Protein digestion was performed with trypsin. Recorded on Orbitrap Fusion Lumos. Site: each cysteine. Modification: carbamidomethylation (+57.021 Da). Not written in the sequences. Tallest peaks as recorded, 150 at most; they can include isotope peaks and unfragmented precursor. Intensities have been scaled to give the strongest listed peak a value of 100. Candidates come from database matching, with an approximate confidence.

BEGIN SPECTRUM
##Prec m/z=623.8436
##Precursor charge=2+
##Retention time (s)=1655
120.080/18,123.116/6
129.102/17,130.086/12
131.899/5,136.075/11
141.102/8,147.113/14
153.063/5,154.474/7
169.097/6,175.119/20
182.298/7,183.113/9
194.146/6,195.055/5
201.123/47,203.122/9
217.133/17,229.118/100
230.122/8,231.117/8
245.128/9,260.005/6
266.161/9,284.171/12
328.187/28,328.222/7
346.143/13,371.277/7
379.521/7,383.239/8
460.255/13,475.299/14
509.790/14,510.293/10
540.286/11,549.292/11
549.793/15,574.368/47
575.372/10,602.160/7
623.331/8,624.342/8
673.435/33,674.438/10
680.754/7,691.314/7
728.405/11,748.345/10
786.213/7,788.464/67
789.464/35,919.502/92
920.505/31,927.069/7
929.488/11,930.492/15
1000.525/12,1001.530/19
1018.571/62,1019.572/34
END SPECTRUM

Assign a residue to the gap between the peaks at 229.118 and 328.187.
Here the gap is 99.069, a match for valine (V) with its residue mass of 99.068.

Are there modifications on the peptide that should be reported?
No modification to report.

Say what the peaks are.
y_1 +R at 175.12, y_4 +TAK at 475.30, y_5 +V at 574.37, y_6 +V at 673.44, y_7 +D at 788.46, y_8 +M at 919.50, y_8^2 at 460.26, y_9 +V at 1018.57, y_9^2 at 509.79, b_2 +VE at 229.12, b_3 +V at 328.19, a_2 at 201.12, int(VM-CO) at 203.12, int(VM) at 231.12, int(VMD) at 346.14, b_2 isotope at 230.12, y_9^2 isotope at 510.29, y_5 isotope at 575.37, y_6 isotope at 674.44, y_7 isotope at 789.46, y_8 isotope at 920.51, y_9 isotope at 1019.57

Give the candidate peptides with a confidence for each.
VEVMDVVTAKR, firm